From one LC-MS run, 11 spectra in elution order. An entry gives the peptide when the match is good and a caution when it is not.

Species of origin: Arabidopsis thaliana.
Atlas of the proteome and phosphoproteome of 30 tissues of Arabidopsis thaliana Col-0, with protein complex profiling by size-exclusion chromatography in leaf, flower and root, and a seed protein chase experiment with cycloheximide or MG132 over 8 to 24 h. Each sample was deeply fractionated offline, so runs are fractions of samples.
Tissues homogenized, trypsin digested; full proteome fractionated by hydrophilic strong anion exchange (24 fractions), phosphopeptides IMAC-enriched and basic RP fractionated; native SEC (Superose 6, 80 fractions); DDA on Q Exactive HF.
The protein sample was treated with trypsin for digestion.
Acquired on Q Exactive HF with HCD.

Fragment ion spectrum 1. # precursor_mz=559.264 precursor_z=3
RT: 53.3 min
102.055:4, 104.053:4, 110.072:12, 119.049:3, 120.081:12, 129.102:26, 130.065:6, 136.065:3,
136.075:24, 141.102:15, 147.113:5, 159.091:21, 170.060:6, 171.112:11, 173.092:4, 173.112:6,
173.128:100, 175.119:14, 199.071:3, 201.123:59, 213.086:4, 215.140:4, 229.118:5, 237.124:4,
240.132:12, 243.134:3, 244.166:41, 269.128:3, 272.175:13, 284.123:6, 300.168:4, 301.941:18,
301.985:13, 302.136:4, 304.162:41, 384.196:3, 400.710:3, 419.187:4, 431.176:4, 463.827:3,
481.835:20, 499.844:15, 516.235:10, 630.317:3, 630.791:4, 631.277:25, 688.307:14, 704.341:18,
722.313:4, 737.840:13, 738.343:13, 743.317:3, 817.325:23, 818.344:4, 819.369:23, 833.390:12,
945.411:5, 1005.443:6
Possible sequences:
1. SLVDSVEKGEPDDER as its M+1 isotope, 99%
Annotation: 175.119 y1 | 304.162 y2 | 419.187 y3 | 631.277 y5 | 817.325 y7 | 945.411 y8 | 630.791 y11 2+ | 688.307 y12 2+ | 737.840 y13 2+ | 201.123 b2 | 173.128 a2 | 213.086 int(PD) | 229.118 int(VE) | 284.123 int(GEP) | 302.136 int(VDS) | 431.176 int(DSVE) | 102.055 immonium E | 738.343 y13 2+ isotope

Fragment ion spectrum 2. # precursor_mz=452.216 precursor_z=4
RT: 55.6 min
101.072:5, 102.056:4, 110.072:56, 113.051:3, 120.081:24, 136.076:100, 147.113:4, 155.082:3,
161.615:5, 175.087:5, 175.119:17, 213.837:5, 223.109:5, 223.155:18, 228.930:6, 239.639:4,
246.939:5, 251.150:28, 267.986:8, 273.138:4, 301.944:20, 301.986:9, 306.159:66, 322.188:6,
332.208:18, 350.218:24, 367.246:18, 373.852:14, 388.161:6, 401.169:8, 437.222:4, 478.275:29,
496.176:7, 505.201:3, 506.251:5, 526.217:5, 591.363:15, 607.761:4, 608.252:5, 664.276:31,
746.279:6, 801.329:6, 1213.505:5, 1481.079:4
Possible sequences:
1. HIVQLYSYHGGEDMR as its M+1 isotope, 99%
Annotation: 175.119 y1 | 306.159 y2 | 664.276 y6 | 801.329 y7 | 401.169 y7 2+ | 526.217 y9 2+ | 251.150 b2 | 350.218 b3 | 478.275 b4 | 239.639 b4 2+ | 591.363 b5 | 332.208 b3-H2O | 223.155 a2 | 388.161 int(SYH) | 101.072 immonium Q | 102.056 immonium E | 110.072 immonium H | 136.076 immonium Y

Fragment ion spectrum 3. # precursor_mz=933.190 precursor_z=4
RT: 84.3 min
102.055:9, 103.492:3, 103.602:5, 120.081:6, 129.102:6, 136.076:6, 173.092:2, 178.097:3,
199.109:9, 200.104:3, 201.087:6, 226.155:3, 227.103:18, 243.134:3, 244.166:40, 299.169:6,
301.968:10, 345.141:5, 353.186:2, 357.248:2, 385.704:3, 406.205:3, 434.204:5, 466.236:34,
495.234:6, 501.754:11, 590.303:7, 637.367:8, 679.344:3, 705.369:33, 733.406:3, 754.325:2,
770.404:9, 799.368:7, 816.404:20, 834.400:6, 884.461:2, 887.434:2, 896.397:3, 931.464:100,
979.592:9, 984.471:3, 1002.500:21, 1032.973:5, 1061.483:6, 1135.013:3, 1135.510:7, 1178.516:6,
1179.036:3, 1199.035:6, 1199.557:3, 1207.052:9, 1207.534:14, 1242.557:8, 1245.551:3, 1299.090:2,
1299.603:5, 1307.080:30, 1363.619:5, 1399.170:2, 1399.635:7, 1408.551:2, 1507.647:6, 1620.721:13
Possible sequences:
1. TANFWGLGHSNNNQLHASN(+0.98)GFSGAEIAPEPIQNHP as its M+2 isotope, 70%
2. TANFWGLGHSNNN(+0.98)QLHASNGFSGAEIAPEPIQNHP as its M+2 isotope, 10%
Annotation, assuming the first: 495.234 y4 | 705.369 y6 | 353.186 y6 2+ | 931.464 y8 | 466.236 y8 2+ | 1002.500 y9 | 501.754 y9 2+ | 173.092 b2 | 434.204 b4 | 984.471 b9 | 1032.973 b19 2+ | 1061.483 b20 2+ | 1135.013 b21 2+ | 1178.516 b22 2+ | 1207.052 b23 2+ | 1242.557 b24 2+ | 1307.080 b25 2+ | 1363.619 b26 2+ | 816.404 y7-H2O | 199.109 int(PE-CO) | 201.087 int(AE) | 227.103 int(PE) | 243.134 int(EI) | 345.141 int(SGAE) | 590.303 int(PIQNH) | 679.344 int(PEPIQN) | 102.055 immonium E | 120.081 immonium F | 1135.510 b21 2+ isotope

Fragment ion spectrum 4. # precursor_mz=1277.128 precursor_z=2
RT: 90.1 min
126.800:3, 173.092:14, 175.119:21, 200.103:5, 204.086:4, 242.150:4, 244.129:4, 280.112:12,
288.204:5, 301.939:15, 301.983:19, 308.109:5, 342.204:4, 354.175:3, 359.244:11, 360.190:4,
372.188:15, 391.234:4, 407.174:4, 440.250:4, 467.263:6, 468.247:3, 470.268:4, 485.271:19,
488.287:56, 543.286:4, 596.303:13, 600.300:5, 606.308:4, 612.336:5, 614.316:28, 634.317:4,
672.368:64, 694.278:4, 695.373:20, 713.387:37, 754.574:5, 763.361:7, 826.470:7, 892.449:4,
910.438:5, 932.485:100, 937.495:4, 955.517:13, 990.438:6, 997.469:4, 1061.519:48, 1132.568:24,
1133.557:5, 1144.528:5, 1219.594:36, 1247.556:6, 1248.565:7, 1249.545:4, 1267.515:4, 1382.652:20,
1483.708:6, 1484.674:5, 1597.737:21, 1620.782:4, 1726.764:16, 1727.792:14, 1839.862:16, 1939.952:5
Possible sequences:
1. TAAQLEVLENTYSAEPYPSEAIR as its M+1 isotope, 99%
Annotation: 175.119 y1 | 288.204 y2 | 359.244 y3 | 488.287 y4 | 672.368 y6 | 932.485 y8 | 1061.519 y9 | 1132.568 y10 | 1219.594 y11 | 1382.652 y12 | 1483.708 y13 | 1597.737 y14 | 1839.862 y16 | 173.092 b2 | 244.129 b3 | 372.188 b4 | 485.271 b5 | 614.316 b6 | 713.387 b7 | 826.470 b8 | 955.517 b9 | 1620.782 b15 | 470.268 y4-H2O | 354.175 b4-H2O | 467.263 b5-H2O | 468.247 b5-NH3 | 596.303 b6-H2O | 695.373 b7-H2O | 937.495 b9-H2O | 200.103 int(AQ) | 242.150 int(QL) | 342.204 int(LEV)

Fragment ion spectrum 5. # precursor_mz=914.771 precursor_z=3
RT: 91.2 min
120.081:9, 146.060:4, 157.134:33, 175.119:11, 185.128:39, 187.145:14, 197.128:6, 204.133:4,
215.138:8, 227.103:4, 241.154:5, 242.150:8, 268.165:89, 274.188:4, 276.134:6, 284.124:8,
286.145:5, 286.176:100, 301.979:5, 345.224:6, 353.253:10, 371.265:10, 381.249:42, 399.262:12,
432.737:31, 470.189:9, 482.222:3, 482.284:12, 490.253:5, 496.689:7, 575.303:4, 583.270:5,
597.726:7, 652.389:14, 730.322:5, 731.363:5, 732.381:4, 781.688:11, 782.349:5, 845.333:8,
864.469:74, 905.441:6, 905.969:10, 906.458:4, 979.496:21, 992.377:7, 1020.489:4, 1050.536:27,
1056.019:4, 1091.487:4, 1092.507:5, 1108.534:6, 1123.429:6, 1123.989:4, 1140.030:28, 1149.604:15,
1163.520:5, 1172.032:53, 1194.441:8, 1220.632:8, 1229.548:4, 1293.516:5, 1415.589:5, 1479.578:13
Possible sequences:
1. LATINPRMEYSANDILSTESNNC(+57.02)K as its M+1 isotope, 35%
Annotation: 470.189 y8 2+ | 583.270 y10 2+ | 1172.032 y20 2+ | 185.128 b2 | 286.176 b3 | 399.262 b4 | 731.363 b13 2+ | 1163.520 y20-NH3 2+ | 268.165 b3-H2O | 381.249 b4-H2O | 157.134 a2 | 371.265 a4 | 187.145 int(TI-CO) | 197.128 int(TI-H2O) | 215.138 int(TI)

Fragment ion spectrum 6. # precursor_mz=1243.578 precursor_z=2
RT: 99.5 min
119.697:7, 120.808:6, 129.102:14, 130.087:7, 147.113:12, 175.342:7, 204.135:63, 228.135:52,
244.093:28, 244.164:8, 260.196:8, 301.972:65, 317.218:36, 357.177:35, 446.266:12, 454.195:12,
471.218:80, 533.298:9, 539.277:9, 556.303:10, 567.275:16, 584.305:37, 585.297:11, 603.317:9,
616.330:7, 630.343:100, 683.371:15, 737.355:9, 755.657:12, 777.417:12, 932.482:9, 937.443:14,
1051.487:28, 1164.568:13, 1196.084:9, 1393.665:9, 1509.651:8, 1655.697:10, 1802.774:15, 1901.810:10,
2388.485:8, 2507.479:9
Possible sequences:
1. NLNEIVFM(+15.99)DNDLGGC(+57.02)FPSEIGK as its M+1 isotope, 98%
Annotation: 147.113 y1 | 204.135 y2 | 317.218 y3 | 446.266 y4 | 533.298 y5 | 630.343 y6 | 777.417 y7 | 937.443 y8 | 1051.487 y10 | 1164.568 y11 | 1393.665 y13 | 1655.697 y15 | 1802.774 y16 | 1901.810 y17 | 228.135 b2 | 471.218 b4 | 584.305 b5 | 683.371 b6 | 129.102 y1-H2O | 130.087 y1-NH3 | 454.195 b4-NH3 | 567.275 b5-NH3 | 244.093 int(NE) | 357.177 int(LNE)

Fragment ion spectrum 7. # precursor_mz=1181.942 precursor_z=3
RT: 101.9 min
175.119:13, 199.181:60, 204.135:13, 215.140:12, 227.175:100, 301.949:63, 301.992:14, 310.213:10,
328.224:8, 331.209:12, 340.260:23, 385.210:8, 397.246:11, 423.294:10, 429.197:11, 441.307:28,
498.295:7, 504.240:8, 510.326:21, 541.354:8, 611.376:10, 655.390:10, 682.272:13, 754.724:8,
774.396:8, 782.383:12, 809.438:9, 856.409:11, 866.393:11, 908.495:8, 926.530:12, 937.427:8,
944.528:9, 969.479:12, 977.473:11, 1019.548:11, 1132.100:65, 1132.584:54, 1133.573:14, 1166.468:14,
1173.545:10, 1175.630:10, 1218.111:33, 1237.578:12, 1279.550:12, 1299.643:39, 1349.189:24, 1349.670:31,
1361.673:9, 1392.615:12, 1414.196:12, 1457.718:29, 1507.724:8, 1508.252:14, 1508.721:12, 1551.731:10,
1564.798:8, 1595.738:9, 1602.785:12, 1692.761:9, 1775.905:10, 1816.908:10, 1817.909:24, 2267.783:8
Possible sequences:
1. ILLTSTSEVYGDPLVHPQTESYWGNVNPIGVR as its M+2 isotope, 90%
Annotation: 175.119 y1 | 331.209 y3 | 541.354 y5 | 655.390 y6 | 1361.673 y12 | 1816.908 y16 | 977.473 y17 2+ | 1132.100 y20 2+ | 1218.111 y22 2+ | 1299.643 y23 2+ | 1349.189 y24 2+ | 1507.724 y27 2+ | 227.175 b2 | 340.260 b3 | 441.307 b4 | 944.528 b9 | 908.495 y9-NH3 | 423.294 b4-H2O | 510.326 b5-H2O | 611.376 b6-H2O | 926.530 b9-H2O | 199.181 a2 | 215.140 int(LT) | 310.213 int(PLV) | 328.224 int(LLT) | 1817.909 y16 isotope

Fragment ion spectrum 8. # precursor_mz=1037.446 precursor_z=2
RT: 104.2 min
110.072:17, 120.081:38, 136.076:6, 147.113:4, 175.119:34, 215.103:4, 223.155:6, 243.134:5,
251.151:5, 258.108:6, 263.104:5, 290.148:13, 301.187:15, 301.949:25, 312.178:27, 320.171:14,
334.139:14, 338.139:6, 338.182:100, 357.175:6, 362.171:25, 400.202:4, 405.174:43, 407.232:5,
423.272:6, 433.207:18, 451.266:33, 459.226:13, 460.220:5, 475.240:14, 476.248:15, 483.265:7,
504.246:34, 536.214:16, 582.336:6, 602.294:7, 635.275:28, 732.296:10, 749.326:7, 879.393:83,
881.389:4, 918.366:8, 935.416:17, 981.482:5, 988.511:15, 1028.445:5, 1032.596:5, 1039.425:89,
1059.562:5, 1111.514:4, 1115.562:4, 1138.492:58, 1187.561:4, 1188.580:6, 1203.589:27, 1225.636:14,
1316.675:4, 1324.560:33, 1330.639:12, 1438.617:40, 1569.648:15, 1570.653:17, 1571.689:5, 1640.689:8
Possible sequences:
1. VDFAAMNWVC(+57.02)PFC(+57.02)YHR as its M+1 isotope, 99%
Annotation: 175.119 y1 | 312.178 y2 | 475.240 y3 | 879.393 y6 | 1039.425 y7 | 1138.492 y8 | 1324.560 y9 | 1569.648 y11 | 1640.689 y12 | 215.103 b2 | 362.171 b3 | 433.207 b4 | 504.246 b5 | 749.326 b7 | 935.416 b8 | 1438.617 b12 | 732.296 b7-NH3 | 476.248 a5 | 1028.445 prec-NH3 2+ | 263.104 int(DF) | 290.148 int(FAA) | 334.139 int(DFA) | 405.174 int(DFAA) | 110.072 immonium H | 120.081 immonium F | 136.076 immonium Y | 1570.653 y11 isotope

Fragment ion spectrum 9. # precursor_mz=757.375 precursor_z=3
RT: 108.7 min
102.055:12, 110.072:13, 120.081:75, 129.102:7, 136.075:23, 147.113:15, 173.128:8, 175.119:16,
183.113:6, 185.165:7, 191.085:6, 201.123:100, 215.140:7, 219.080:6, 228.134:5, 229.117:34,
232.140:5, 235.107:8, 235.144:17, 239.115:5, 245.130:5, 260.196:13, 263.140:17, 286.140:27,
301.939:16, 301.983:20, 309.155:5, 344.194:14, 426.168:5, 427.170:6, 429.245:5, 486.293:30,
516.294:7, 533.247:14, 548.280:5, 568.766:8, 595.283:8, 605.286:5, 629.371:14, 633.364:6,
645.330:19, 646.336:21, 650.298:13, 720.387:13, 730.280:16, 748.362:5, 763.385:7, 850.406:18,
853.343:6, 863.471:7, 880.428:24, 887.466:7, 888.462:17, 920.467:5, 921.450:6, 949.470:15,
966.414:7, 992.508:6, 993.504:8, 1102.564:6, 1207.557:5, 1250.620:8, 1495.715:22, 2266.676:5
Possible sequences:
1. HDGVGEEELVAAIVSLC(+57.02)QSQK as its M+1 isotope, 99%
Annotation: 147.113 y1 | 650.298 y5 | 763.385 y6 | 850.406 y7 | 949.470 y8 | 853.343 b8 | 427.170 b8 2+ | 966.414 b9 | 533.247 b10 2+ | 568.766 b11 2+ | 1207.557 b12 | 129.102 y1-H2O | 344.194 y3-H2O | 595.283 b12-H2O 2+ | 102.055 immonium E | 110.072 immonium H

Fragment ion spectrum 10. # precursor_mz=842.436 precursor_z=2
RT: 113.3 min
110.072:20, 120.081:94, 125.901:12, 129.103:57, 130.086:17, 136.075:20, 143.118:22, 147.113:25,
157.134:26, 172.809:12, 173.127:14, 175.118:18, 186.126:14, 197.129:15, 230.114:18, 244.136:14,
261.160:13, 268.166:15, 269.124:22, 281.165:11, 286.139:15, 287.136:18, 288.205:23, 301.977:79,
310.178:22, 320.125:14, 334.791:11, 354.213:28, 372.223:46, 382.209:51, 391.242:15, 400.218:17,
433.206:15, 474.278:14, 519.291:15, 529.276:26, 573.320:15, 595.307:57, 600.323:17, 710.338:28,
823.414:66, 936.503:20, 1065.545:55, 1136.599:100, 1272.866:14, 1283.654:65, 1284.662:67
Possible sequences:
1. AGTGLFAEILDGEVYK as its M+1 isotope, 99%
Annotation: 147.113 y1 | 310.178 y2 | 595.307 y5 | 710.338 y6 | 823.414 y7 | 936.503 y8 | 1065.545 y9 | 1136.599 y10 | 1283.654 y11 | 230.114 b3 | 287.136 b4 | 400.218 b5 | 129.103 y1-H2O | 130.086 y1-NH3 | 269.124 b4-H2O | 382.209 b5-H2O | 529.276 b6-H2O | 600.323 b7-H2O | 372.223 a5 | 261.160 int(LF) | 286.139 int(LDG) | 120.081 immonium F | 136.075 immonium Y | 1284.662 y11 isotope

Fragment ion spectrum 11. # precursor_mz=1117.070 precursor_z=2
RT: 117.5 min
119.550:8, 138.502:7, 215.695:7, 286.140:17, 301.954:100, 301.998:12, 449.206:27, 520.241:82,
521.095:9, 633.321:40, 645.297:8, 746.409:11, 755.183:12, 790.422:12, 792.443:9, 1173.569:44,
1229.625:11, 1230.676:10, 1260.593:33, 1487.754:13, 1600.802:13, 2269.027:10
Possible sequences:
1. (+43.01)-ELYALLNLSPEASDEEIRK, 40%
Annotation: 1173.569 y10 | 1260.593 y11 | 1487.754 y13 | 1600.802 y14 | 286.140 b2 | 449.206 b3 | 520.241 b4 | 633.321 b5 | 746.409 b6